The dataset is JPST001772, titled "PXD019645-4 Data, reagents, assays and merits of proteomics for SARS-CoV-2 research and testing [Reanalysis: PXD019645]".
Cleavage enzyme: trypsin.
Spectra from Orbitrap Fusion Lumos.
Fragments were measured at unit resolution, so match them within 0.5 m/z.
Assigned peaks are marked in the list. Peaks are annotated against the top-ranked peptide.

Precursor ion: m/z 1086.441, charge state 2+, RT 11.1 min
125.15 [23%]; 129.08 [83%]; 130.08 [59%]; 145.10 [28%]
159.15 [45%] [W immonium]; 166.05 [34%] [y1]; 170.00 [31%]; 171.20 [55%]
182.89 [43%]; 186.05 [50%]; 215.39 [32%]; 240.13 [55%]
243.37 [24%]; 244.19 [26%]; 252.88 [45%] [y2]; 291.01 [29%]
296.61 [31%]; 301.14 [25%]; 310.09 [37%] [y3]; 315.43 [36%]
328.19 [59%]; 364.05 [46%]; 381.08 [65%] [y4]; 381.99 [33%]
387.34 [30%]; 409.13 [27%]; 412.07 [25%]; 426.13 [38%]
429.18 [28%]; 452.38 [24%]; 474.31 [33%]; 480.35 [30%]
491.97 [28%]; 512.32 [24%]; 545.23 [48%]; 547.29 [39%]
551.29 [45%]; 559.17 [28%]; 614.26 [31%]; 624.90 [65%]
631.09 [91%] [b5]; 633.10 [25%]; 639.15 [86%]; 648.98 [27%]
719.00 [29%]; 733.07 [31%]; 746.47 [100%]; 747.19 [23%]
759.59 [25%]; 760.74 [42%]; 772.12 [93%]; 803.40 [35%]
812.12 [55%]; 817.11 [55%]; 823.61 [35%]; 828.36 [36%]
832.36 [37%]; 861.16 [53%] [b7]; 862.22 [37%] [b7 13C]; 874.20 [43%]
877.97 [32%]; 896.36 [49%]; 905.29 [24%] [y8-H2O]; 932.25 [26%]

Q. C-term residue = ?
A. M = methionine.

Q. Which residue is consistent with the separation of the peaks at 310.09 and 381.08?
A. Gap of 70.99 observed, consistent with residue mass 71.04 for alanine (A).

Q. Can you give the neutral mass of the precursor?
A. Mass (neutral) 2170.867 Da, computed as (m/z − 1.00728) × 2.

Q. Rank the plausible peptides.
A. {"KEEEDDDMKELENWAGSM[+15.9949]": 0.99}

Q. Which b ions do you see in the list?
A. b5 and b7.

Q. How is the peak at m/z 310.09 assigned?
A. m/z 310.09 is y3: the last 3 residues (GSM), charge 1+.